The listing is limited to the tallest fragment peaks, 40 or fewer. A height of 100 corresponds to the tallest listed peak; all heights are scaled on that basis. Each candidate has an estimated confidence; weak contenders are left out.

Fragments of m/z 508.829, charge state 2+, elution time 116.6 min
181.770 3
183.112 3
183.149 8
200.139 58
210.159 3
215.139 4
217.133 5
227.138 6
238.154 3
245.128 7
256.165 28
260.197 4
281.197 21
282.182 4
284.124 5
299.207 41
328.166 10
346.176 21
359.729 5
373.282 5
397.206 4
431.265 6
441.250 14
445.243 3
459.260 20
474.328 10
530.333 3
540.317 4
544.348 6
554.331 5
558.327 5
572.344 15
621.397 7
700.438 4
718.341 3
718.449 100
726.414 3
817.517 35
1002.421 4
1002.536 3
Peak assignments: {"y6": 718.449, "b2": 200.139, "b3": 299.207, "y7": 817.517, "internal-PFT": 346.176, "b3-H2O": 281.197, "internal-PFTL": 459.260, "internal-PFTLL": 572.344, "y4": 474.328, "internal-PFT-H2O": 328.166, "y5": 621.397, "internal-PF": 245.128, "y6^2": 359.729, "y3": 373.282, "internal-PF-CO": 217.133, "y2": 260.197, "b3-NH3": 282.182, "internal-TL": 215.139, "y6-H2O": 700.438, "b2-NH3": 183.112, "internal-VPFT": 445.243}
Ranked matches:
1. AKVPFTLLK (0.99)
Theoretical neutral mass: 1015.6430 Da; Share of listed intensity explained: 77%; Backbone bonds with an ion: 6 of 8; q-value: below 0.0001; From protein: Protoporphyrinogen oxidase, putative (CT1898, Q8KB91); Protein's organism: Chlorobaculum tepidum

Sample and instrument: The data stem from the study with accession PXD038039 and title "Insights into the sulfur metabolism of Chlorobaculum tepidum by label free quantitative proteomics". The sample derives from Chlorobaculum tepidum TLS. Conditions of this sample: material: whole cell lysate; time: 40 hours post incubation. Proteolysis was carried out with trypsin. Method used for fragmentation: HCD.